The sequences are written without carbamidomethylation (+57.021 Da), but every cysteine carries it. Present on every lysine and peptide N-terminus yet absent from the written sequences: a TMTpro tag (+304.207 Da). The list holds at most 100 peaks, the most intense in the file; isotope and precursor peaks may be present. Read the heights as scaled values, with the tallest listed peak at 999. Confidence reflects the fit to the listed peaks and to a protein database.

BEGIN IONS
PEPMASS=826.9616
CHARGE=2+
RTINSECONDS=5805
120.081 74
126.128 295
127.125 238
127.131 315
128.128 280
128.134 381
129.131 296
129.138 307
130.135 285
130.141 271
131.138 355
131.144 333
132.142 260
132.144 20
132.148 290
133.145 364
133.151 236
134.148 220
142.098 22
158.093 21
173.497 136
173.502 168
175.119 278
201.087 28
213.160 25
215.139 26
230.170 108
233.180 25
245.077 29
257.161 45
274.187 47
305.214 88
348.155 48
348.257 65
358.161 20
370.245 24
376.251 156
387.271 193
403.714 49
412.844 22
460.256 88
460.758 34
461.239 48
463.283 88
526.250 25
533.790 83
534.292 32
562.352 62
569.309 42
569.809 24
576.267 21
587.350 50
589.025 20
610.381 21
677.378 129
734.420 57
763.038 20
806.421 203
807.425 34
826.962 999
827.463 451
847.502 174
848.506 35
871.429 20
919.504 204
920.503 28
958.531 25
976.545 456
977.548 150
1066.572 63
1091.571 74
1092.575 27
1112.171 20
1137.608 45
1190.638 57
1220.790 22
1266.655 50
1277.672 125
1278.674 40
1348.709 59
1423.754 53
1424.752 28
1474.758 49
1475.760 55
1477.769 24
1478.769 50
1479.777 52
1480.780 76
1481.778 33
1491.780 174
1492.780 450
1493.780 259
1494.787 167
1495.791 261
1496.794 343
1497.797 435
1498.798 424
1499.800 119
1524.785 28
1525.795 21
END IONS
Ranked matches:
* ASVDELFAEIVR	0.99
Mods: only the fixed ones
Formula: C68[13C]7H122N16[15N]2O23
Calculated mass: 1651.9106 Da
Error: -1.2 ppm
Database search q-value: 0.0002
Species: Rattus norvegicus
Interpreted peaks: 826.96 is p^2+; 976.55 is y8; 827.46 is p^2+ isotope; 128.13 is reporter ion; 133.15 is reporter ion; 131.14 is reporter ion; 131.14 is reporter ion; 127.13 is reporter ion; 129.14 is reporter ion; 129.13 is reporter ion; 126.13 is reporter ion; 132.15 is reporter ion; 130.14 is reporter ion; 128.13 is reporter ion; 175.12 is y1; 130.14 is reporter ion; 132.14 is reporter ion; 127.13 is reporter ion; 133.15 is reporter ion; 134.15 is reporter ion; 919.50 is b6; 806.42 is b5; 387.27 is y3; 847.50 is y7; 376.25 is b1; 977.55 is y8 isotope; 677.38 is b4; 1277.67 is y11; 305.21 is intact tag; 463.28 is b2; 120.08 is imm F; 1091.57 is y9; 348.26 is a1; 1066.57 is b7; 562.35 is b3; 1190.64 is y10; 734.42 is y6; 1266.66 is b9; 587.35 is y5; 461.24 is int(ELFA); 348.16 is int(FAE); 274.19 is y2; 257.16 is y2-NH3; 1137.61 is b8; 1278.67 is y11 isotope; 848.51 is y7 isotope; 807.43 is b5 isotope; 245.08 is int(DE); 920.50 is b6 isotope; 201.09 is int(AE); 1092.58 is y9 isotope; 213.16 is int(IV); 958.53 is y8-H2O; 370.25 is y3-NH3; 158.09 is y1-NH3; 132.14 is reporter ion; 358.16 is int(DEL)

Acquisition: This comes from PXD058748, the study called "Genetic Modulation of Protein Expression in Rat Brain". Sample source (organism): Rattus norvegicus. Experimental condition: material: whole brain. Enzyme used for proteolysis: trypsin. Fragmentation: HCD; instrument: Orbitrap Fusion.